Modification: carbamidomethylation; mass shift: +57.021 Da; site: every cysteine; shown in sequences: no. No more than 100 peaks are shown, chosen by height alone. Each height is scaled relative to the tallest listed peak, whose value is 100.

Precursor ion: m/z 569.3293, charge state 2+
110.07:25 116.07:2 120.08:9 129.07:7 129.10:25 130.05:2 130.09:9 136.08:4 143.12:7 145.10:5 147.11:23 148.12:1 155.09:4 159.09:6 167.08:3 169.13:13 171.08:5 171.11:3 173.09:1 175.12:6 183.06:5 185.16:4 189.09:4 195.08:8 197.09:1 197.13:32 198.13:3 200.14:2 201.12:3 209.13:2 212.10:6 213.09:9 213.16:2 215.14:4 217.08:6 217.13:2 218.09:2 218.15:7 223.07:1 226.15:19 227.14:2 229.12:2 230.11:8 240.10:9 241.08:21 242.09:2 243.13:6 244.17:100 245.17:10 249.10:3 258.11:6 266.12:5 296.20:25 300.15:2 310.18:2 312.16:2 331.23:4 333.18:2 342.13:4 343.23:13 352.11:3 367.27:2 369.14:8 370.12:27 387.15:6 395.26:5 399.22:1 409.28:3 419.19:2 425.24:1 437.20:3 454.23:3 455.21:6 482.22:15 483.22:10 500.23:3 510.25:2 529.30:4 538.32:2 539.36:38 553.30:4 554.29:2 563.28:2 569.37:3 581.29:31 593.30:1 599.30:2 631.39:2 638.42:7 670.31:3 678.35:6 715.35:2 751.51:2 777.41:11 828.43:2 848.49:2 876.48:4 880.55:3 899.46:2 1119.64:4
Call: QEELVPVVPK
Confidence: very high, 99%
Modified residues: none
Formula: C52H88N12O16
Error: -0.1 ppm
Share of listed intensity explained: 68%
Bond coverage: 7 of 9
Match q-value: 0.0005
Protein's organism: Spodoptera frugiperda
Order not fixed by the main ion series: Q1-E2, P6-V7
Identified fragments: 129.10 = y1-18, 130.09 = y1-17, 147.11 = y1, 148.12 = y1+i, 169.13 = VP-28 internal, 185.16 = LV-28 internal, 197.13 = VP internal, 198.13 = VP internal+i, 213.16 = LV internal, 215.14 = EL-28 internal, 226.15 = y2-18, 227.14 = y2-17, 230.11 = a2, 240.10 = b2-18, 241.08 = b2-17, 242.09 = b2-17+i, 243.13 = EL internal, 244.17 = y2, 245.17 = y2+i, 258.11 = b2, 296.20 = VPV internal, 343.23 = y3, 369.14 = b3-18, 370.12 = b3-17, 387.15 = b3, 395.26 = VPVV internal, 409.28 = LVPV internal, 482.22 = b4-18, 500.23 = b4, 539.36 = y5, 581.29 = b5-18, 599.30 = b5, 638.42 = y6, 678.35 = b6-18, 751.51 = y7, 777.41 = b7-18, 876.48 = b8-18, 880.55 = y8

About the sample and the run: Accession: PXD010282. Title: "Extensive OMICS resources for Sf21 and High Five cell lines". Species in the dataset: Spodoptera frugiperda and Trichoplusia ni. The sample: strain: Sf21; material: cells; extract: tryptic peptides, high pH reversed-phase prefractionated; method: MaxQuant Andromeda peak list, HCD FTMS. Proteins were cut into peptides with trypsin. Fragment peaks have been charge-reduced to 1+ wherever their charge could be determined.